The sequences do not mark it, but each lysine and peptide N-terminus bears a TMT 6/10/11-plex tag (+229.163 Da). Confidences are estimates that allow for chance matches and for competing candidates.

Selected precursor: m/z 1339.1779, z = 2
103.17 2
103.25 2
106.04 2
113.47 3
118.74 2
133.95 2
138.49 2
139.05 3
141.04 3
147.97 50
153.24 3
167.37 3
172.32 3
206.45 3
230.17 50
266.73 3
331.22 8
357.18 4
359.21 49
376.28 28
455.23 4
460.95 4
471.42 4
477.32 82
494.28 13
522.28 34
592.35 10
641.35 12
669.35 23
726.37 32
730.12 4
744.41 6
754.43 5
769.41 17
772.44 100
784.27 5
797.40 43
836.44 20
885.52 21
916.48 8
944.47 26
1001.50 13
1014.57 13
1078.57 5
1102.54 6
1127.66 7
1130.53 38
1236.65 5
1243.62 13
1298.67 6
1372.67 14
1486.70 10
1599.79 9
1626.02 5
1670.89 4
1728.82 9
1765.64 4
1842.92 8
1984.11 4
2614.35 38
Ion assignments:
230.17 cleaved tag
331.22 a1
357.18 int. IEN
359.21 b1
376.28 y1
477.32 y2
494.28 a2
522.28 b2
592.35 y3
641.35 a3
669.35 b3
726.37 b4
769.41 a5
772.44 y5-CH4SO
797.40 b5
836.44 y5
885.52 y6-CH4SO
916.48 a6
944.47 b6
1001.50 b7
1014.57 y7-CH4SO
1078.57 y7
1102.54 a8
1127.66 y8-CH4SO
1130.53 b8
1243.62 b9
1372.67 b10
1486.70 b11
1599.79 b12
1728.82 b13
Plausible peptides:
1. EYFGAFGEIENIELPM(ox)DTK (confidence 0.99)
PTMs: oxidation on M16
Calculated monoisotopic mass: 2676.3399 Da
Bonds covered: 17 of 18
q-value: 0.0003
Protein: Heterogeneous nuclear ribonucleoprotein D-like (HNRNPDL, A0A8C0NIB3)
Neutral mass: 2676.341 Da
Order not fixed by the main ion series: P15-M16

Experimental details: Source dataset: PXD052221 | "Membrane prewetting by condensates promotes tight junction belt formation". Sampled organism(s): Canis lupus familiaris. Sample conditions: strain: MDCK-II. The enzyme used for digestion was trypsin. Tandem mass spectra were obtained on Orbitrap Fusion Lumos.